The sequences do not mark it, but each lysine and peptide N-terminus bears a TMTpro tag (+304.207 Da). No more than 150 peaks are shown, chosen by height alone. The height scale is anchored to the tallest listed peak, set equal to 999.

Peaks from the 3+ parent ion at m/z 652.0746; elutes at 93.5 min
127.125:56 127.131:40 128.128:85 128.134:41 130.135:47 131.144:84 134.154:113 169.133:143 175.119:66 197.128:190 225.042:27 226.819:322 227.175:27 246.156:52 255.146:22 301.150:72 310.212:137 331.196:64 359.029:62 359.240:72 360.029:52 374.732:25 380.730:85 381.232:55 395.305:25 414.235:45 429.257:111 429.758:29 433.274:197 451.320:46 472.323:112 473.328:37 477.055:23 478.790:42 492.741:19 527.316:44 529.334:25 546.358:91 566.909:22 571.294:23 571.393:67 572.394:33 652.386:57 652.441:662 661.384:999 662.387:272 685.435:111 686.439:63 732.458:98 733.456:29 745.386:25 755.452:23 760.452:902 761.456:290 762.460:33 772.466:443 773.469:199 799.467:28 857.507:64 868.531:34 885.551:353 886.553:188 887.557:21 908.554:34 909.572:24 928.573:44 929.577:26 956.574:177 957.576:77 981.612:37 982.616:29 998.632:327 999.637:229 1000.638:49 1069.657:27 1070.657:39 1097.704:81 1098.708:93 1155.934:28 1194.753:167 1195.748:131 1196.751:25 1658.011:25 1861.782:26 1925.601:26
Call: QLDVPVLLSNVLIAR (0.99)
Modified residues: only the fixed ones
Chemical formula: C83[13C]7H157N21[15N]2O24
Calculated monoisotopic mass: 1953.1947 Da
Mass error: +3.7 ppm
Explained intensity: 78%
Backbone bonds with an ion: 14 of 14
Order taken from the database: none
Fragment matches: 127.125 [tag reporter], 127.131 [tag reporter], 128.128 [tag reporter], 128.134 [tag reporter], 130.135 [tag reporter], 131.144 [tag reporter], 134.154 [tag reporter], 169.133 [internal-VP-CO], 175.119 [y1], 197.128 [internal-VP], 227.175 [internal-LL], 246.156 [y2], 301.150 [internal-SNV], 310.212 [internal-PVL], 359.240 [y3], 414.235 [internal-LSNV], 433.274 [b1], 472.323 [y4], 473.328 [y4 iso1], 529.334 [b2-NH3], 546.358 [b2], 571.393 [y5], 572.394 [y5 iso1], 661.384 [b3], 662.387 [b3 iso1], 685.435 [y6], 686.439 [y6 iso1], 732.458 [a4], 733.456 [a4 iso1], 760.452 [b4], 761.456 [b4 iso1], 762.460 [b4 iso2], 772.466 [y7], 773.469 [y7 iso1], 857.507 [b5], 868.531 [y8-NH3], 885.551 [y8], 886.553 [y8 iso1], 887.557 [y8 iso2], 928.573 [a6], 929.577 [a6 iso1], 956.574 [b6], 957.576 [b6 iso1], 981.612 [y9-NH3], 982.616 [y9-NH3 iso1], 998.632 [y9], 999.637 [y9 iso1], 1000.638 [y9 iso2], 1069.657 [b7], 1097.704 [y10], 1098.708 [y10 iso1], 1194.753 [y11], 1195.748 [y11 iso1], 1196.751 [y11 iso2]

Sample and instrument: The digest was prepared with trypsin. Instrument used: Orbitrap Fusion Lumos.